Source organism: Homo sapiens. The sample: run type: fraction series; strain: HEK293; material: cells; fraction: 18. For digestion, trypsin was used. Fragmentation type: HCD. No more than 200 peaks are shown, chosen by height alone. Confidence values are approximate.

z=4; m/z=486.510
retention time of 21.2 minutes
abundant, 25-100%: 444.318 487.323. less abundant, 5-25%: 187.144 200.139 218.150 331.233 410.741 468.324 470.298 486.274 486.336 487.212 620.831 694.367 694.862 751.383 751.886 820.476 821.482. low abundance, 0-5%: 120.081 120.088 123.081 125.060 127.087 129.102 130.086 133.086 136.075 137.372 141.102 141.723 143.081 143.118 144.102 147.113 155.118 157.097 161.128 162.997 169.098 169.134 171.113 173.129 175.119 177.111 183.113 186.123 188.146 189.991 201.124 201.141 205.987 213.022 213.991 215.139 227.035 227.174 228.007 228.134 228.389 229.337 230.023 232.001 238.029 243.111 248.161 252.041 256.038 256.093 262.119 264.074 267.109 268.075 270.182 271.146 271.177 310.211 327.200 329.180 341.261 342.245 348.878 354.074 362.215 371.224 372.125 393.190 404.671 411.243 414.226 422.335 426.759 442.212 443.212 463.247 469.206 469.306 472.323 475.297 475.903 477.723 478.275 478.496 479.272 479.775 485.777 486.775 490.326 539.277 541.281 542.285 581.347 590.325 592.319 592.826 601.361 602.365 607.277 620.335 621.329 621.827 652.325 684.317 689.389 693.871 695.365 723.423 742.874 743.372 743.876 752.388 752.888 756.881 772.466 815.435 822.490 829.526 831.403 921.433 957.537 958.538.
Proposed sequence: NITLNFGPQ[+0.9840]HPAAHGVLR
Assignment confidence: 99%
Competing matches: -
Modified residues: deamidation on Q9
Calculated monoisotopic mass: 1942.0173 Da
From protein: NADH dehydrogenase [ubiquinone] iron-sulfur protein 2, mitochondrial (NDUFS2, O75306)
Measured neutral mass: 1942.011 Da
Order taken from the database: N1-I2, P8-Q9, H14-L17
Peaks accounted for:
- 120.08: F immonium
- 175.12: y(1)
- 200.14: a(2)
- 201.14: a(2) M+1
- 228.13: b(2)
- 270.18: int GVL
- 271.18: y(2)-NH3
- 329.18: b(3)
- 362.22: y(7)++
- 410.74: y(8)++
- 411.24: y(8)++ M+1
- 414.23: y(12)+++
- 463.25: y(13)+++
- 479.27: y(9)++
- 479.78: y(9)++ M+1
- 539.28: b(5)-NH3
- 581.35: y(5)
- 592.32: y(11)++
- 592.83: y(11)++ M+1
- 620.83: y(12)++
- 621.33: y(12)++ M+1
- 621.83: y(12)++ M+2
- 694.37: y(13)++
- 723.42: y(7)
- 742.87: y(14)-NH3++
- 743.37: y(14)-NH3++ M+1
- 743.88: y(14)-NH3++ M+2
- 751.38: y(14)++
- 751.89: y(14)++ M+1
- 752.39: y(14)++ M+2
- 752.89: y(14)++ M+3
- 820.48: y(8)
- 821.48: y(8) M+1
- 822.49: y(8) M+2
- 957.54: y(9)
- 958.54: y(9) M+1